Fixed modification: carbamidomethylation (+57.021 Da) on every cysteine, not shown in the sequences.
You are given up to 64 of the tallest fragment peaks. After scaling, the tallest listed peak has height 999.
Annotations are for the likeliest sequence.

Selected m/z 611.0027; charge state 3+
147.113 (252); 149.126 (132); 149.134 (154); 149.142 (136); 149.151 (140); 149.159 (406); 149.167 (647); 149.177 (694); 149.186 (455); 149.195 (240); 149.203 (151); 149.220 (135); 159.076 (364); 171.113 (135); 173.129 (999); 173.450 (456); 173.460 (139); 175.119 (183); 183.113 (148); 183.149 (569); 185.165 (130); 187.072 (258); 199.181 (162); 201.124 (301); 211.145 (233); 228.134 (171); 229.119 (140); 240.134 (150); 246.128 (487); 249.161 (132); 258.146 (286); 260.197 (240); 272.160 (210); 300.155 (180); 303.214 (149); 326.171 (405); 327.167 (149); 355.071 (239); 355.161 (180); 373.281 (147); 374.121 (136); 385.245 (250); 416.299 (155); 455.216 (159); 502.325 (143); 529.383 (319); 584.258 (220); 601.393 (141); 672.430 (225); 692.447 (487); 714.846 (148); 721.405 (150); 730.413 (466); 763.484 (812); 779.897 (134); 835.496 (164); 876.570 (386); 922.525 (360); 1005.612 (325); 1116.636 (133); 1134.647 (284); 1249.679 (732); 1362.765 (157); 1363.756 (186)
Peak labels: {"147.113": "y1 +K", "303.214": "y2 +R", "416.299": "y3 +L", "529.383": "y4 +I", "692.447": "y5 +Y", "763.484": "y6 +A", "876.570": "y7 +I", "1005.612": "y8 +E", "1134.647": "y9 +E", "1249.679": "y10 +D", "1362.765": "y11 +L", "730.413": "y12 2+ +P", "258.146": "b3 +SGL", "1116.636": "y9-H2O", "721.405": "y12-H2O 2+", "240.134": "b3-H2O", "355.161": "b4-NH3", "326.171": "int(PLD)", "374.121": "int(DEE)", "455.216": "int(PLDE)", "584.258": "int(PLDEE)"}
Best candidate: SGLNPLDEEIAYILRK (99%)
Mass error: -1.3 ppm
Explained intensity: 36%
Cleavages seen: 13 of 15
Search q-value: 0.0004
Source protein: GTPase Der (der, Q8RGV7)
Organism: Fusobacterium nucleatum
Residues whose order the peaks leave open: S1-L3

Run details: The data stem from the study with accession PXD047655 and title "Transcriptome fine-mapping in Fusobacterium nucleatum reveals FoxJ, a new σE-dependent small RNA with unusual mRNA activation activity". The analysed material came from Fusobacterium nucleatum subsp. nucleatum ATCC 23726. Proteins were digested with trypsin. Setup: Orbitrap Fusion, HCD.